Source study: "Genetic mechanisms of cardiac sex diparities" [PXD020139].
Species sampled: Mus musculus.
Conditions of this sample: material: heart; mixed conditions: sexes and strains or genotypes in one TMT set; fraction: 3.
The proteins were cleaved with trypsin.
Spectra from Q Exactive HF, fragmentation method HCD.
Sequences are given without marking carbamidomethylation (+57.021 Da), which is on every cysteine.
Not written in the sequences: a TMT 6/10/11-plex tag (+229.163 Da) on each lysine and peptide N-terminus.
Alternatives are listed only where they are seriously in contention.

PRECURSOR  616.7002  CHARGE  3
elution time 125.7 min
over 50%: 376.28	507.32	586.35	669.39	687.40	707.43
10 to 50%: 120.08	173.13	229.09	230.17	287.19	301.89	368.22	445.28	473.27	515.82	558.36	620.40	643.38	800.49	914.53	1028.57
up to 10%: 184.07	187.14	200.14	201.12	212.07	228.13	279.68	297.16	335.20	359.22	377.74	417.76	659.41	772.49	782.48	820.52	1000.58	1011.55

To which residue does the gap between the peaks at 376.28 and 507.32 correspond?
The interval measures 131.04 and matches methionine (M), residue mass 131.04.

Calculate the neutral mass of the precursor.
Using (m/z − 1.00728) × 3, the mass is 1847.079 Da.

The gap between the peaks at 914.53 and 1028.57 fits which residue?
They sit 114.04 apart, and that matches asparagine (N) (residue mass 114.04).

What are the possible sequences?
GWLTINNISLMK, high, 99%

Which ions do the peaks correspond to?
internal IS-CO 173.13 | internal IN-CO 200.14 | internal IS 201.12 | internal IN 228.13 | internal NN 229.09 | intact tag 230.17 | b(1) 287.19 | y(1) 376.28 | a(2) 445.28 | b(2) 473.27 | y(2) 507.32 | a(3) 558.36 | b(3) 586.35 | y(3) 620.40 | a(4) 659.41 | b(4)-H2O 669.39 | b(4) 687.40 | y(4) 707.43 | a(5) 772.49 | b(5)-H2O 782.48 | b(5) 800.49 | y(5) 820.52 | b(6) 914.53 | a(7) 1000.58 | b(7)-NH3 1011.55 | b(7) 1028.57

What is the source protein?
Dynamin-2 (Dnm2, P39054), residues 524 to 535.

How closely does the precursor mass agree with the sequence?
From the calculated m/z, 616.6988, an error of +2.3 ppm follows.